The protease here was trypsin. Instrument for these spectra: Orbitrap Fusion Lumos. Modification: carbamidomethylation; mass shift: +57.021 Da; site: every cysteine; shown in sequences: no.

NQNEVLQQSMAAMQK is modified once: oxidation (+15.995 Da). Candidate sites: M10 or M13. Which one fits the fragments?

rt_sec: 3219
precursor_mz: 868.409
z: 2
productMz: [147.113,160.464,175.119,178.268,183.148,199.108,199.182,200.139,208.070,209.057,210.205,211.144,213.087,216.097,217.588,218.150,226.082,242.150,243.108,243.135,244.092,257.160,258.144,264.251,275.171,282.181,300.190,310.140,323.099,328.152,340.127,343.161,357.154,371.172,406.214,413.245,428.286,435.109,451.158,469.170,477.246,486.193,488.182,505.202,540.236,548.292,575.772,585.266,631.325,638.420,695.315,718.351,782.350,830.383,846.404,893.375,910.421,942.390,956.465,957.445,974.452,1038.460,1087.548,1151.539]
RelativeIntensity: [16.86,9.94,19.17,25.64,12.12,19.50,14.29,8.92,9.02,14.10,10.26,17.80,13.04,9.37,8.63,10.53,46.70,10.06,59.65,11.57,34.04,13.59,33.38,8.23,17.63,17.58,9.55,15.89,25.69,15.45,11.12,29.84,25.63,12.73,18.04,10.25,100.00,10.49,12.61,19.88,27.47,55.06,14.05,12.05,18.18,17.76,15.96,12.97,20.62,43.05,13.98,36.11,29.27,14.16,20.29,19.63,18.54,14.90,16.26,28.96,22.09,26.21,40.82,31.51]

The modified site is M10, giving NQNEVLQQSM(ox)AAMQK. y3 at 406.214, y4 at 477.246 and y5 at 548.292: consistent with M10, not with M13.

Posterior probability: 99%
Assigned peaks:
147.113  y1
275.171  y2
406.214  y3
477.246  y4
548.292  y5
695.315  y6
782.350  y7
910.421  y8
1038.460  y9
1151.539  y10
243.108  b2
357.154  b3
486.193  b4
585.266  b5
257.160  y2-H2O
258.144  y2-NH3
631.325  y6-CH4SO
718.351  y7-CH4SO
893.375  y8-NH3
1087.548  y10-CH4SO
226.082  b2-NH3
340.127  b3-NH3
469.170  b4-NH3
343.161  int. NEV